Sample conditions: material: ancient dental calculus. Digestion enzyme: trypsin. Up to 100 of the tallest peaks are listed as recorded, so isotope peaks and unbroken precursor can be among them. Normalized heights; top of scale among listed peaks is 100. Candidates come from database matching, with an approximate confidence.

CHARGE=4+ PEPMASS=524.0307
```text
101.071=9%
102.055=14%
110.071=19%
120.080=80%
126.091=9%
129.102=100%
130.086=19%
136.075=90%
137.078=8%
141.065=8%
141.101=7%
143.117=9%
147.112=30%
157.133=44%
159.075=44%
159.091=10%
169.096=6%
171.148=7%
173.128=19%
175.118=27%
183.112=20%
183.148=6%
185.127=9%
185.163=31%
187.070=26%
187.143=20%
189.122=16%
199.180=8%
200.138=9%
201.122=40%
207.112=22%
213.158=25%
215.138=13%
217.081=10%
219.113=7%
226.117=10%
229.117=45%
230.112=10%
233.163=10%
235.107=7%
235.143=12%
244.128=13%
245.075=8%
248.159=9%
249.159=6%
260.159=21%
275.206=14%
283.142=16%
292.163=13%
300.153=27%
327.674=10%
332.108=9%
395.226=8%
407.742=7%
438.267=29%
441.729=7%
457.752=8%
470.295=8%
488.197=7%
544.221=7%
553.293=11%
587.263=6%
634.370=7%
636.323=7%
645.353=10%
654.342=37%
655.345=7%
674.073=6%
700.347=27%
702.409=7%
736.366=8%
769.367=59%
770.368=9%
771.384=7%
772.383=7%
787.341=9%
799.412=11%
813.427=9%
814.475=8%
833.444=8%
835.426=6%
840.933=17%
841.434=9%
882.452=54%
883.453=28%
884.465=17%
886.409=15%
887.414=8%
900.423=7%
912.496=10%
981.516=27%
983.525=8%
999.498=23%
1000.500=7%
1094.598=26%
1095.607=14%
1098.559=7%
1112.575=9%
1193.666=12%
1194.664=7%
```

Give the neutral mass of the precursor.
First m/z − 1.00728, then × 4: 2092.094 Da.

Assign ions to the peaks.
y1+ 147.112, y2+ 275.206, y3+ 438.267, y4+ 553.293, y5+ 654.342, y5++ 327.674, y6+ 769.367, y7+ 882.452, y7++ 441.729, y8+ 981.516, y9+ 1094.598, y10+ 1193.666, y14++ 840.933, b2+ 229.117, b3+ 300.153, b8+ 900.423, b9+ 999.498, b10+ 1112.575, y1-H2O+ 129.102, y1-NH3+ 130.086, b4-H2O+ 395.226, a2+ 201.122, DTD internal 332.108, N[+0.9840]EN[+0.9840]K internal 488.197, immonium E 102.055, immonium Y 136.075, immonium Y isotope 137.078, y5+ isotope 655.345, y6+ isotope 770.368, y14++ isotope 841.434, y7+ isotope 883.453, b9+ isotope 1000.500, y9+ isotope 1095.607, y10+ isotope 1194.664

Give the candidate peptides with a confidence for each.
  IDALN[+0.9840]EN[+0.9840]KVLVLDTDYKK	0.98

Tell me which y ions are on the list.
y1, y2, y3, y4, y5, y6, y7, y8, y9, y10 and y14.